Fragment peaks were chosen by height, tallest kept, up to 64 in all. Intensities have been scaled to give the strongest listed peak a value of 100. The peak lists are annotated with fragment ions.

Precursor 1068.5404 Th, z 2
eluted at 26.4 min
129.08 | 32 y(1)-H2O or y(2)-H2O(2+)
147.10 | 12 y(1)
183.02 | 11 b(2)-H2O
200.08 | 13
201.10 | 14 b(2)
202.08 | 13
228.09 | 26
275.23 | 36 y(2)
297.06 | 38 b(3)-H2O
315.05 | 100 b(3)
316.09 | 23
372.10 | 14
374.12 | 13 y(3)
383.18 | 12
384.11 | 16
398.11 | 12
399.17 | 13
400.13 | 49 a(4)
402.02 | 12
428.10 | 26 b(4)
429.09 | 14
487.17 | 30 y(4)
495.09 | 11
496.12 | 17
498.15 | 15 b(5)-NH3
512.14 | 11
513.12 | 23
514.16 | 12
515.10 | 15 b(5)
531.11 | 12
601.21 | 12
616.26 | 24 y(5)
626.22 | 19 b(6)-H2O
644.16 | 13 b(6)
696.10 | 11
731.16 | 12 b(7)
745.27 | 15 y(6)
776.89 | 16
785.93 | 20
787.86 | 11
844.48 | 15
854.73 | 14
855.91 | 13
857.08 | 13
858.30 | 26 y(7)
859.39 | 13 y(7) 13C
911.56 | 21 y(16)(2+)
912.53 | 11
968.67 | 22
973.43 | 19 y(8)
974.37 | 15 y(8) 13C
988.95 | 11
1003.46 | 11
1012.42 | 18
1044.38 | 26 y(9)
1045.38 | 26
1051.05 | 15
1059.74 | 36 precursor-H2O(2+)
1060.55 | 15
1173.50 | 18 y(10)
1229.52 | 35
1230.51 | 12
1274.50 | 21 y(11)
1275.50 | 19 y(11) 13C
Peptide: ISNLSESMTEADLEELVKK 0.99
Modifications: none
Precursor error: -0.2 ppm
Bond coverage: 17 of 18
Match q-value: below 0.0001
Protein: Eukaryotic translation initiation factor 3 subunit G-1 (eIF3g1, Q9W4X7)
Species: Drosophila melanogaster
Precursor neutral mass: 2135.066 Da
Residues whose order the peaks leave open: I1-S2

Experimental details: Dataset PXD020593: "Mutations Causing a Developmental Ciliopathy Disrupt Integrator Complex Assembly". Species listed for the study: Drosophila melanogaster and Homo sapiens. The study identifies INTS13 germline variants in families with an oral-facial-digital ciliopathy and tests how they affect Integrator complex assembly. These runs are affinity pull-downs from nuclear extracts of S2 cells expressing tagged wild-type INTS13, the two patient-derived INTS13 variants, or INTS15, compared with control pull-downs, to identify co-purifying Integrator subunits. Nuclear extracts, anti-FLAG agarose immunoprecipitation, S-Trap digestion with trypsin; nanoLC-MS/MS on C18 PepMap column, Orbitrap Fusion, positive mode top-speed DDA with ion-trap CID MS/MS, label free. Proteolytic enzyme: trypsin. These spectra were measured on Orbitrap Fusion. MS2 resolution: low (0.5 m/z tolerance).